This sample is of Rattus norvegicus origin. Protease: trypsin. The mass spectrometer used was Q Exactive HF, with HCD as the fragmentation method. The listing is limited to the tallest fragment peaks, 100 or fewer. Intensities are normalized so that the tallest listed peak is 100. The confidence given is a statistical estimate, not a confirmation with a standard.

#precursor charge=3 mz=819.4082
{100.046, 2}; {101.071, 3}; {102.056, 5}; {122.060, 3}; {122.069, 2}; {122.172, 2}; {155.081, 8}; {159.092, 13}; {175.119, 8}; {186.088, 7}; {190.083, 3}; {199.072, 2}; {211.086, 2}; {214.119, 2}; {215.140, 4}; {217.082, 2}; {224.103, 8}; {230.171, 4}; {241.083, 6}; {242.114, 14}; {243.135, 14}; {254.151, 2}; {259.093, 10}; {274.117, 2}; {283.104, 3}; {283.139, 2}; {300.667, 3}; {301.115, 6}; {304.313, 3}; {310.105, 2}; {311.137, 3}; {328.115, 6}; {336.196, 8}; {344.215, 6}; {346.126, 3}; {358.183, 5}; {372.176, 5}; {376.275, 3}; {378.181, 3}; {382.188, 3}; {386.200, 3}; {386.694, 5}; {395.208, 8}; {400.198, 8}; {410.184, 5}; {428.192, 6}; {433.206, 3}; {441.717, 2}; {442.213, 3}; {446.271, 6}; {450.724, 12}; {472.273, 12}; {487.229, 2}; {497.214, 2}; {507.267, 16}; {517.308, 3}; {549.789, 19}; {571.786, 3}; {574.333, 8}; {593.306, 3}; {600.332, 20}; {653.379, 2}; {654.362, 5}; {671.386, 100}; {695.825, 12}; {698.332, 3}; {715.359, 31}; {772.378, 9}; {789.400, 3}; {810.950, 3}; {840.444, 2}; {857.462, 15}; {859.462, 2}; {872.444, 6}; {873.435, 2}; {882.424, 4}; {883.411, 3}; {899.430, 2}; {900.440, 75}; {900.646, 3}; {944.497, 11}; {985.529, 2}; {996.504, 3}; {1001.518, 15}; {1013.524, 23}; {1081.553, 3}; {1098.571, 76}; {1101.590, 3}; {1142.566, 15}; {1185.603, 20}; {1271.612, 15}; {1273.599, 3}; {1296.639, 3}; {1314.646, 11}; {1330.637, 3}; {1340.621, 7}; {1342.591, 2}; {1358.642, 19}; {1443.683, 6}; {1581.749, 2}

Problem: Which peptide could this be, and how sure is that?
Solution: {"(+229.16)-NQQDGQLEESPGSWPGAGTIR": 0.99}

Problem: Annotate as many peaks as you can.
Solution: 671.39 (y7) | 1098.57 (y11) | 900.44 (b6) | 715.36 (b4) | 1013.52 (b7) | 600.33 (b3) | 1185.60 (y12) | 1358.64 (b10) | 549.79 (y11++) | 1142.57 (b8) | 857.46 (y8) | 1001.52 (y10) | 1271.61 (b9) | 242.11 (int(SPG)) | 243.14 (int(LE)) | 159.09 (imm. W) | 472.27 (b2) | 944.50 (y9) | 1314.65 (y13) | 259.09 (int(EE)) | 772.38 (b5) | 574.33 (y6) | 175.12 (y1) | 336.20 (y7++) | 155.08 (int(PG)) | 224.10 (int(SPG-H2O)) | 186.09 (int(GQ)) | 1340.62 (b10-H2O) | 872.44 (a6) | 446.27 (y4) | 428.19 (int(PGSW)) | 1443.68 (y14) | 301.12 (int(QDG)) | 344.22 (b1) | 328.12 (int(EES-H2O)) | 241.08 (int(EE-H2O)) | 372.18 (int(LEE)) | 654.36 (y7-NH3) | 102.06 (imm. E) | 882.42 (b6-H2O) | 230.17 (cleaved tag) | 215.14 (int(TI)) | 1296.64 (y13-H2O) | 101.07 (imm. Q) | 1081.55 (y11-NH3) | 346.13 (int(EES)) | 517.31 (y5) | 883.41 (b6-NH3) | 593.31 (y12++) | 996.50 (b7-NH3) | 698.33 (b4-NH3) | 985.53 (a7) | 199.07 (int(ES-H2O)) | 1581.75 (b13-H2O) | 653.38 (y7-H2O) | 274.12 (int(SW)) | 217.08 (int(ES)) | 283.14 (int(PGAG)) | 840.44 (y8-NH3)

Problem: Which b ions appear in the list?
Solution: b1, b2, b3, b4, b5, b6, b7, b8, b9 and b10.

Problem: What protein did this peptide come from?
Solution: Mannose-1-phosphate guanylyltransferase regulatory subunit alpha (Gmppa, Q5XIC1), residues 201 to 221.